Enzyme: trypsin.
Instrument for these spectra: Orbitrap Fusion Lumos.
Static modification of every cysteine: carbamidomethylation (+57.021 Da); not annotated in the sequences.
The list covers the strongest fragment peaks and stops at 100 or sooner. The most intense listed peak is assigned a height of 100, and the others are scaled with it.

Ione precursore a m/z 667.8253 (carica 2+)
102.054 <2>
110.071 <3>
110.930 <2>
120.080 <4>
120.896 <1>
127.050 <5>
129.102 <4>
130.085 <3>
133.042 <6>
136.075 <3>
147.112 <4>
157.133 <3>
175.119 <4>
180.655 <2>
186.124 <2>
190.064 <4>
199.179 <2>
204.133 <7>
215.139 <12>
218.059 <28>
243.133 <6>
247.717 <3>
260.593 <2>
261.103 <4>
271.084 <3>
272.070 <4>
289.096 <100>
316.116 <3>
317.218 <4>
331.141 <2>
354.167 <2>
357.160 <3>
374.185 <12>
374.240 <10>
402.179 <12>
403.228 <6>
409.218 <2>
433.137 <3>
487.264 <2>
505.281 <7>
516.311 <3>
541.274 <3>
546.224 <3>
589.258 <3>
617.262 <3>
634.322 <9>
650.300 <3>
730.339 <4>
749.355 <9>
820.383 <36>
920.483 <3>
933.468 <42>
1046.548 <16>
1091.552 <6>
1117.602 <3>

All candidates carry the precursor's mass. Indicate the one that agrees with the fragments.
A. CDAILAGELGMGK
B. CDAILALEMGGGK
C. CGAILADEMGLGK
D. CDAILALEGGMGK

C - CGAILADEMGLGK. Looking at matched b and y ions, we get 4 for A, 2 for B, 14 for C and 2 for D.

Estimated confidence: high, 99%
Fragment annotation: 147.112 -> y1; 204.133 -> y2; 317.218 -> y3; 374.240 -> y4; 505.281 -> y5; 634.322 -> y6; 749.355 -> y7; 820.383 -> y8; 933.468 -> y9; 1046.548 -> y10; 1117.602 -> y11; 218.059 -> b2; 289.096 -> b3; 402.179 -> b4; 129.102 -> y1-H2O; 130.085 -> y1-NH3; 186.124 -> y2-H2O; 271.084 -> b3-H2O; 133.042 -> a1; 190.064 -> a2; 261.103 -> a3; 374.185 -> a4; 316.116 -> int(ADE); 433.137 -> int(DEMG); 102.054 -> immonium E